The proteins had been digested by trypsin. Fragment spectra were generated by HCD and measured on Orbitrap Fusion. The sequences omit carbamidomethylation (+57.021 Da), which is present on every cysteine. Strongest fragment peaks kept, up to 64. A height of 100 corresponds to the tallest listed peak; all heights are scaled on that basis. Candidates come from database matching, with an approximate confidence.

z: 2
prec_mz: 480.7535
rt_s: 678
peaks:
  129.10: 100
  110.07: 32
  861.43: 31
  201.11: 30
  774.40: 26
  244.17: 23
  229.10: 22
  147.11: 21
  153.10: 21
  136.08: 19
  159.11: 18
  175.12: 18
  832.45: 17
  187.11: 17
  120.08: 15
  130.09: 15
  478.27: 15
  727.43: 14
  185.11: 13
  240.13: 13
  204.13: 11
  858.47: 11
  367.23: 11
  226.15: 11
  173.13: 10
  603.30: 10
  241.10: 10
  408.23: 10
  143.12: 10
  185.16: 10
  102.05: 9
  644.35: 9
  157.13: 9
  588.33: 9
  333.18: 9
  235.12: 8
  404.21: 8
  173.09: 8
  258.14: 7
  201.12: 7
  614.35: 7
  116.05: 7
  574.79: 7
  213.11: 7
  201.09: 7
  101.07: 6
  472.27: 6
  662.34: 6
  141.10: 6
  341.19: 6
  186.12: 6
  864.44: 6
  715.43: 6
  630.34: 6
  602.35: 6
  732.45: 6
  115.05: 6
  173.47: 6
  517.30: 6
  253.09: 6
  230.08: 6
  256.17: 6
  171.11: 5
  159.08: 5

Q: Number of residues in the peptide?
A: 10 residues long.

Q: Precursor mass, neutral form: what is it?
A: Multiplying (m/z − 1.00728) by 2 gives a neutral mass of 959.492 Da.

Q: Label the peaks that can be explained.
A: y1 +K 147.11; y3 +GE 333.18; y4 +A 404.21; y5 +L 517.30; y6 +A 588.33; y8 +GE 774.40; y9 +S 861.43; b2 +VS 187.11; y1-H2O 129.10; y1-NH3 130.09; y2-H2O 258.14; a2 159.11; internal ALA 256.17; immonium E 102.05

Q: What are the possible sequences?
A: VSGEALAGEK
Conf.: 99%
Competing matches: none